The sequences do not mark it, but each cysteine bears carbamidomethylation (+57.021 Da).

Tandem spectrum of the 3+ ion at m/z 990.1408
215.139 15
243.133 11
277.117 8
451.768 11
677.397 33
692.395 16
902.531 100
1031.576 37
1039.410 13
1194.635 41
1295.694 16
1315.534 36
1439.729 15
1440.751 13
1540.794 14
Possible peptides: {"IEGSDSSFSEFEITGSTYEPIGDIFLK": "good, 90%"}
Elemental formula: C134H198N28O48; Theoretical neutral mass: 2967.3913 Da; Mass error: +3.1 ppm; Share of listed intensity explained: 88%; Bond coverage: 10 of 26; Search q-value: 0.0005; Precursor neutral mass: 2967.401 Da; Order not shown by the fragments: I1-E2, G3-E10, F11-E12, G15-S16, P20-I21, G22-K27
Marked peaks: [(215.139, "a2+"), (243.133, "b2+"), (277.117, "internal EF"), (451.768, "y8++"), (692.395, "y6+"), (902.531, "y8+"), (1031.576, "y9+"), (1039.410, "b10+"), (1194.635, "y10+"), (1295.694, "y11+"), (1315.534, "b12+"), (1439.729, "y13+"), (1540.794, "y14+")]

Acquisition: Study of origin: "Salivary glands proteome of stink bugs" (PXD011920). Recorded for this sample: material: salivary glands (mature females); extract: soluble protein, trypsin digest. Digestion was done with trypsin. These spectra were measured on Q Exactive Plus.